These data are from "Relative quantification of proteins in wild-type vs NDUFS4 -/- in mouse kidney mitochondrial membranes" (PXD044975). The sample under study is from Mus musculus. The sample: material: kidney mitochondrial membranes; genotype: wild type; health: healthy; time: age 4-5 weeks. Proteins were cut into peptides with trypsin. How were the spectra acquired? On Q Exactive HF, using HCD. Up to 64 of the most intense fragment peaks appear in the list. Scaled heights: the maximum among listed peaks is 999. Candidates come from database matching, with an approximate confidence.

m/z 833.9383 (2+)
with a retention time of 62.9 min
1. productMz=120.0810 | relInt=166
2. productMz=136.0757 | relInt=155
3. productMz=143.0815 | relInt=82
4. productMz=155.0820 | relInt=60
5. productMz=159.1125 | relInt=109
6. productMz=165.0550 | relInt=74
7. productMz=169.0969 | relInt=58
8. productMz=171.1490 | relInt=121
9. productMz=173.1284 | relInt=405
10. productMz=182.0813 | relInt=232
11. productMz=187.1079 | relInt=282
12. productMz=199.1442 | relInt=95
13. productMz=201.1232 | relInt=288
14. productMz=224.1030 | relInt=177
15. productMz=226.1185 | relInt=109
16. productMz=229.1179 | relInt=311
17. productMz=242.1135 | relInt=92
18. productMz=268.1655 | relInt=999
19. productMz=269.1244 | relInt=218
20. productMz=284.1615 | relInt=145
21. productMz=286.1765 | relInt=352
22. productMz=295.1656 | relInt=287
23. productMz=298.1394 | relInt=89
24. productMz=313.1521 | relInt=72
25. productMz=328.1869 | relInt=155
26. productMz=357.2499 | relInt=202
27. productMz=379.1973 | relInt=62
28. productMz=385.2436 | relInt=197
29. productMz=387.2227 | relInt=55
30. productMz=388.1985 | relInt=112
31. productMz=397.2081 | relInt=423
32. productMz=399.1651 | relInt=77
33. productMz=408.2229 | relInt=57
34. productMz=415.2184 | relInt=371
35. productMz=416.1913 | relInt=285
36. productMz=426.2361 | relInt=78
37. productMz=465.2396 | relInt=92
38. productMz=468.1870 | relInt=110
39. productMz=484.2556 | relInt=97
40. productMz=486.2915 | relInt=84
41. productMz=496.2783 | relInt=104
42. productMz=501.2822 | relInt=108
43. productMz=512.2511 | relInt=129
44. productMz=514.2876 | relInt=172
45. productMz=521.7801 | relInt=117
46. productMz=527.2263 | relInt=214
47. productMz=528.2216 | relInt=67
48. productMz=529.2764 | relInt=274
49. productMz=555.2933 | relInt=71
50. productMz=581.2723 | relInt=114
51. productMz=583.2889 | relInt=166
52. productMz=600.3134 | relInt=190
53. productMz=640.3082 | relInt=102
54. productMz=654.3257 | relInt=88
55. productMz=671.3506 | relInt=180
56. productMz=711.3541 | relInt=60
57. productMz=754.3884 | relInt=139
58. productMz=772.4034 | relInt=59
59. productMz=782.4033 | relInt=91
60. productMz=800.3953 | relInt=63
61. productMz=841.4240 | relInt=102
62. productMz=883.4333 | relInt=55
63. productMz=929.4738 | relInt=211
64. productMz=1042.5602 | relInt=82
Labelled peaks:
- 120.0810: immonium F
- 136.0757: immonium Y
- 159.1125: a2
- 169.0969: b2-H2O
- 182.0813: y1
- 187.1079: b2
- 268.1655: b3-H2O
- 269.1244: int. PGN
- 286.1765: b3
- 295.1656: y2
- 328.1869: int. VVE
- 357.2499: a4
- 385.2436: b4
- 415.2184: int. SVVE
- 416.1913: int. PGNF
- 465.2396: y4-H2O
- 486.2915: a5
- 496.2783: b5-H2O
- 514.2876: b5
- 529.2764: int. PGNFI
- 600.3134: int. PGNFIA
- 782.4033: b8
- 929.4738: b9
- 1042.5602: b10
Peptide matches: {"VSVVEPGNFIAATSLY": "99%"}
PTMs: none
Error: +0.4 ppm
Explained intensity: 52%
Bonds covered: 9 of 15
Organism: Mus musculus